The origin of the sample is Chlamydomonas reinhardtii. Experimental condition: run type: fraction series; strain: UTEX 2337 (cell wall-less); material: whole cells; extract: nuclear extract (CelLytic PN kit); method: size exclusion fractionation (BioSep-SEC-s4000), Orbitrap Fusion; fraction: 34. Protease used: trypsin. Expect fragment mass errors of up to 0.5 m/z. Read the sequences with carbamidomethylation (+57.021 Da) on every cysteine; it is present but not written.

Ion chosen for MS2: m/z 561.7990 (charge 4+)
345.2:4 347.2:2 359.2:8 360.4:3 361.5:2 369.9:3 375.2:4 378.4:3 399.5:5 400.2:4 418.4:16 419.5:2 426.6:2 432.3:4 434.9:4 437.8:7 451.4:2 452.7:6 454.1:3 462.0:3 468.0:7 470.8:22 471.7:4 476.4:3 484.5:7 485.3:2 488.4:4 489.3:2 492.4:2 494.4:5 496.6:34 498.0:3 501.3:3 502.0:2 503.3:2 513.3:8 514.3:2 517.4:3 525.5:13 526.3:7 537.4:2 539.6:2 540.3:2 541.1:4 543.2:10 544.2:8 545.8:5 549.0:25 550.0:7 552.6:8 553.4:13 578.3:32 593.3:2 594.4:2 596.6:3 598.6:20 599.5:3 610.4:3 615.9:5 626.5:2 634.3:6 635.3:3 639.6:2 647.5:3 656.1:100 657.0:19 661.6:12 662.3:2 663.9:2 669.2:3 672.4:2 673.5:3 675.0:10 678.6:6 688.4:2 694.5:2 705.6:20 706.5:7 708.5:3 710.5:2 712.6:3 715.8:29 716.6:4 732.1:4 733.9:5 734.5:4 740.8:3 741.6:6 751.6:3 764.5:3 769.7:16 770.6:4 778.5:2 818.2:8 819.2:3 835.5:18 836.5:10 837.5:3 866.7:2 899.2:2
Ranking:
#1 YVHLPPGAVDVEVLHDATRR | almost certain, 99%
Modifications: none; Monoisotopic mass: 2243.1811 Da; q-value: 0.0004; Species: Chlamydomonas reinhardtii; Stretches of unproven order: Y1-V2, E12-H15, T18-R20
Fragment ions:
y11^2: 656.1
y16^3: 578.3
y9^2: 549.0
y12^3: 470.8
y12^2: 705.6
y10^2: 598.6
b8: 835.5
b8^2: 418.4
y14^2: 769.7
b10^2: 525.5
y18^3: 661.6
b15^3: 543.2
b8 isotope: 836.5
y15^2: 818.2
y3: 432.3
b3: 400.2
b5: 610.4
b7: 764.5
y4: 503.3